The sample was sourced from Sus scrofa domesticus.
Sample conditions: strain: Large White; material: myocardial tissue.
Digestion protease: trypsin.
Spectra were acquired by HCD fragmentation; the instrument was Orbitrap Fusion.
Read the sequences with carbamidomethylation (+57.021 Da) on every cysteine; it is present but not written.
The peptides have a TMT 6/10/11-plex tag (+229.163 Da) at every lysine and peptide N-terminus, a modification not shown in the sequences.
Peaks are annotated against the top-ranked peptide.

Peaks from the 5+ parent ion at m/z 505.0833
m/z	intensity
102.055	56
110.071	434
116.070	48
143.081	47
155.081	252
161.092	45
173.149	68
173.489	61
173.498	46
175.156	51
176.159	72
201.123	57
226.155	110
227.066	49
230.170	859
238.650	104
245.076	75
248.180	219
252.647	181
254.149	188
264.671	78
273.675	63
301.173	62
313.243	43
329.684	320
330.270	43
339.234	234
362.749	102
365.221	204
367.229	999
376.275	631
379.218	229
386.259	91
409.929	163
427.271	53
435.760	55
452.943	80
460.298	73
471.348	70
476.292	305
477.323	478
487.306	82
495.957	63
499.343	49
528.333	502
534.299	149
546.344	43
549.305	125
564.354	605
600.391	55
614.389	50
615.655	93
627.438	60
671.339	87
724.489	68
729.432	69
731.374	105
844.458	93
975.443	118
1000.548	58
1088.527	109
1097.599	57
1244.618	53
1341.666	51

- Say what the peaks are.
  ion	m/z
y1 +K	376.275
y2 +T	477.323
y3 +S	564.354
b1 +H	367.229
b2^2 +H	252.647
b3^2 +P	301.173
b4^2 +G	329.684
b5^2 +V	379.218
b6^2 +L	435.760
b7^2 +K	614.389
b7^3	409.929
b8^3 +E	452.943
b9^3 +E	495.957
b10^3 +D	534.299
b12^3 +ED	615.655
y2-17	460.298
y3-18	546.344
y3-18^2	273.675
y14-18^2	1000.548
a1	339.234
a2	476.292
int PG	155.081
int IS	201.123
int ED-18	227.066
int ED	245.076
int PGV	254.149
int LK	471.348
int KE	487.306
int LKE	600.391
int GVLK	627.438
int PGVLK	724.489
int LKEE	729.432
int KEED	731.374
immonium E	102.055
immonium H	110.071
tag ion	230.170

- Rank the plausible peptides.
  HHPGVLKEEDEDISTK
Certainty: very high

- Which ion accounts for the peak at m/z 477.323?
  The annotation at m/z 477.323 is y2, which stands for the last 2 residues (TK), charge 1+.

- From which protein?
  Histidine rich calcium binding protein (HRC, A0A8D0TWF8), residues 358 to 373 (not unique: other genes encoding it, 1).

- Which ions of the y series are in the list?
  y1, y2 and y3.